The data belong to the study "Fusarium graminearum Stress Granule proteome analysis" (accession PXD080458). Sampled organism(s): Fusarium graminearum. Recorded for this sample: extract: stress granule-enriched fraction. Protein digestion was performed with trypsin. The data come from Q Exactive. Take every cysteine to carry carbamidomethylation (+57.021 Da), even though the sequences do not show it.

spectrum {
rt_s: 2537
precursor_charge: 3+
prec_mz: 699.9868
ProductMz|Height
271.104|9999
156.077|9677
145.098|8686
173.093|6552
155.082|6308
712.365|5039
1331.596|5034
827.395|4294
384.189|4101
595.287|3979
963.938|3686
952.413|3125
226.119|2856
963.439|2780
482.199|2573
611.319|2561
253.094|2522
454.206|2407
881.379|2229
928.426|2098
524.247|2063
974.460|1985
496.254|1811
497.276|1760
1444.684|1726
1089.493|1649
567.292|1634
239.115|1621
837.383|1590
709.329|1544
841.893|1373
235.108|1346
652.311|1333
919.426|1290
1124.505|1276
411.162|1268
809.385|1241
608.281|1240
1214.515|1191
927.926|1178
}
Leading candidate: ATAGDTHLGGQDFDTNLLDH, 99%
Modified residues: none | Precursor mass error: -0.6 ppm | Intensity explained: 76% | Bond coverage: 14 of 19 | Protein's organism: Gibberella zeae | Measured neutral mass: 2096.939 Da | Residues the ladder does not order: A1-T2, G4-D5, T6-H7, G9-Q11
Fragment annotation: a2 (145.10), b2-H2O (155.08), y1 (156.08), b2 (173.09), b3-H2O (226.12), internal TH (239.12), y2-H2O (253.09), y2 (271.10), y3 (384.19), internal GDTH (411.16), y4 (497.28), y5 (611.32), y6 (712.37), y7-H2O (809.39), y7 (827.40), y15++ (841.89), y17++ (927.93), y17++ 13C (928.43), y18++ (963.44), y18++ 13C (963.94), y8 (974.46), y9 (1089.49), b12 (1124.51), y12 (1331.60), y13 (1444.68)